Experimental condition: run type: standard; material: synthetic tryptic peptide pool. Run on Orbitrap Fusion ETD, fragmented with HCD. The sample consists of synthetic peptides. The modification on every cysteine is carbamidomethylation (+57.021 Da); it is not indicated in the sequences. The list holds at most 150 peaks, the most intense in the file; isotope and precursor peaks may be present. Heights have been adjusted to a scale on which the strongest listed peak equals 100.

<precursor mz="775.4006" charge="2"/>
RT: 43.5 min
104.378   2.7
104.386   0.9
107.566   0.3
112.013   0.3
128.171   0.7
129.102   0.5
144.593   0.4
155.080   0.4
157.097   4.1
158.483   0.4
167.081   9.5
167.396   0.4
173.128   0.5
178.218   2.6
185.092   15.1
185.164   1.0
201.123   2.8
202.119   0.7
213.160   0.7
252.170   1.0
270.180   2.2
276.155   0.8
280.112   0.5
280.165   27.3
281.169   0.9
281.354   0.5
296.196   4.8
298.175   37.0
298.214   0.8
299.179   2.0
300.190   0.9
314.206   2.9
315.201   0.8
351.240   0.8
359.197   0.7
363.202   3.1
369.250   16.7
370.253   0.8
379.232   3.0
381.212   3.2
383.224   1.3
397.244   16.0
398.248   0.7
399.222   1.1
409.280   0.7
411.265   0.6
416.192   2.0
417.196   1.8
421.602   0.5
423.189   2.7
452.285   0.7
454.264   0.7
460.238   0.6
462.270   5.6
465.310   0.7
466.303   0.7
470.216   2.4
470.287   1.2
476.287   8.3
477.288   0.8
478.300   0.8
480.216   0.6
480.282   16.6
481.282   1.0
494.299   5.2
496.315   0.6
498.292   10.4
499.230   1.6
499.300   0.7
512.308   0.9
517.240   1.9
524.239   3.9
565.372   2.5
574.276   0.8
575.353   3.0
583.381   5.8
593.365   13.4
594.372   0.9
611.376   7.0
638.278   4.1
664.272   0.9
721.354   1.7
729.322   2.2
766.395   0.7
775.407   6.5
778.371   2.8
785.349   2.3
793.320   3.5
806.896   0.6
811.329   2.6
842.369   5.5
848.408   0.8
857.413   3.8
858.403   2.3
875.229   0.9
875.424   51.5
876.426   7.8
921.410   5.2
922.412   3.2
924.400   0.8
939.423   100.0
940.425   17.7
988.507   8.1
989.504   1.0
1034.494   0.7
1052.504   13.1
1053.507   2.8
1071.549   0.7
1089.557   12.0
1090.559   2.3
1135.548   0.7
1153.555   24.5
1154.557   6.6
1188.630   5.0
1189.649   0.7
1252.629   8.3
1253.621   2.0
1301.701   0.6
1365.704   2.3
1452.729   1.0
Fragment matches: 276.155 y2; 423.189 y3; 524.239 y4; 638.278 y5; 785.349 y6; 842.369 y7; 939.423 y8; 470.216 y8^2; 1052.504 y9; 1153.555 y10; 1252.629 y11; 1365.704 y12; 1452.729 y13; 185.092 b2; 298.175 b3; 397.244 b4; 498.292 b5; 611.376 b6; 129.102 y1-H2O; 359.197 y3-CH4SO; 460.238 y4-CH4SO; 574.276 y5-CH4SO; 721.354 y6-CH4SO; 778.371 y7-CH4SO; 875.424 y8-CH4SO; 921.410 y8-H2O; 988.507 y9-CH4SO; 1034.494 y9-H2O; 1089.557 y10-CH4SO; 1135.548 y10-H2O; 1188.630 y11-CH4SO; 1301.701 y12-CH4SO; 167.081 b2-H2O; 280.165 b3-H2O; 379.232 b4-H2O; 480.282 b5-H2O; 593.365 b6-H2O; 157.097 a2; 270.180 a3; 369.250 a4; 583.381 a6; 766.395 p-H2O^2; 775.407 p^2; 155.080 PG internal; 173.128 SL-CO internal; 185.164 LV-CO internal; 201.123 SL internal; 213.160 LV internal; 296.196 LVT-H2O internal; 300.190 SLV internal; 314.206 LVT internal; 411.265 VTLP internal; 416.192 PGFN internal; 517.240 PGFNT internal; 664.272 PGFNTM[Oxidation] internal; 281.169 b3-H2O iso1; 299.179 b3 iso1; 370.253 a4 iso1; 398.248 b4 iso1; 481.282 b5-H2O iso1; 499.300 b5 iso1; 594.372 b6-H2O iso1; 876.426 y8-CH4SO iso1; 922.412 y8-H2O iso1; 940.425 y8 iso1; 989.504 y9-CH4SO iso1; 1053.507 y9 iso1; 1090.559 y10-CH4SO iso1; 1154.557 y10 iso1; 1189.649 y11-CH4SO iso1; 1253.621 y11 iso1
Match: PSLVTLPGFNTM[Oxidation]EK
Confidence in the match: 0.99
Not ruled out: none
PTMs: oxidation on M12; Calculated mass: 1548.7858 Da; Mass error: +0.6 ppm; Cleavages seen: 12 of 13; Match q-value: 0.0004; Observed mass: 1548.787 Da; Residues the ladder does not order: E13-K14